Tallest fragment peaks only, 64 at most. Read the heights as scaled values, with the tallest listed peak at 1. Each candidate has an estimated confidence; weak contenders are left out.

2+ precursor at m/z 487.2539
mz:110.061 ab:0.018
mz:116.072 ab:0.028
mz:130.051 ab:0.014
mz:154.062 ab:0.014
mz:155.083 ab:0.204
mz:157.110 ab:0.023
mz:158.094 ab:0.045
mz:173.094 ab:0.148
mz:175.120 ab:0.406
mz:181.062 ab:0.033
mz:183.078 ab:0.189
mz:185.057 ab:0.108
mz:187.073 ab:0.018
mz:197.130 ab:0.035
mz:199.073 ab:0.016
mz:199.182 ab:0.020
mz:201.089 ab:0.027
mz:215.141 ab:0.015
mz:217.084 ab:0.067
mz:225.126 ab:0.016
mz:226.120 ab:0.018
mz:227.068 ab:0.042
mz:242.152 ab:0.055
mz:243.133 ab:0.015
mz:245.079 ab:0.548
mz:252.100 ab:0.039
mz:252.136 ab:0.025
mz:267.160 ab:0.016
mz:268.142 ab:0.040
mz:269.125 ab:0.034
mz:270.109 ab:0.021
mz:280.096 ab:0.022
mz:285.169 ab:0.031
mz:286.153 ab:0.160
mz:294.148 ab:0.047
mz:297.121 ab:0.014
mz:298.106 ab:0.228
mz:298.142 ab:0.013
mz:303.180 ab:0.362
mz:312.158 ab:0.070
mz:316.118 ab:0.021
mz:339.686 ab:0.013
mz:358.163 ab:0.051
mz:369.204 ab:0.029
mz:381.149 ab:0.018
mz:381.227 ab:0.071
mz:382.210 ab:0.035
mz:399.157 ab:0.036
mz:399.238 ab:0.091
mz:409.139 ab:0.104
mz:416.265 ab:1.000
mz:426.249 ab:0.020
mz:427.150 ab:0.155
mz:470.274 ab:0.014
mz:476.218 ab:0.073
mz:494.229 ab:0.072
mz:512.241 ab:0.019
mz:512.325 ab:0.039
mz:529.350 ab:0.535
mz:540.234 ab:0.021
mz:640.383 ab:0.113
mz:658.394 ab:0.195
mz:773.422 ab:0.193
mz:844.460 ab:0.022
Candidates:
  EAN[Deamidated]EILQR (0.99)
Modifications: deamidation on N3 | Calculated monoisotopic mass: 972.4876 Da | Matched intensity: 77% | Cleavages seen: 7 of 7 | Measured neutral mass: 972.493 Da | Residues whose order the peaks leave open: none
Peak identities:
* 175.120 = y1
* 303.180 = y2
* 416.265 = y3
* 529.350 = y4
* 658.394 = y5
* 773.422 = y6
* 844.460 = y7
* 201.089 = b2
* 316.118 = b3
* 157.110 = y1-H2O
* 158.094 = y1-NH3
* 285.169 = y2-H2O
* 286.153 = y2-NH3
* 399.238 = y3-NH3
* 512.325 = y4-NH3
* 640.383 = y5-H2O
* 183.078 = b2-H2O
* 298.106 = b3-H2O
* 427.150 = b4-H2O
* 540.234 = b5-H2O
* 173.094 = a2
* 187.073 = int. AN[Deamidated]
* 217.084 = int. N[Deamidated]E-CO
* 227.068 = int. N[Deamidated]E-H2O
* 242.152 = int. LQ
* 245.079 = int. N[Deamidated]E
* 358.163 = int. N[Deamidated]EI

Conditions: This sample is of Homo sapiens origin. Digestion was done with trypsin. Fragmentation was done with HCD.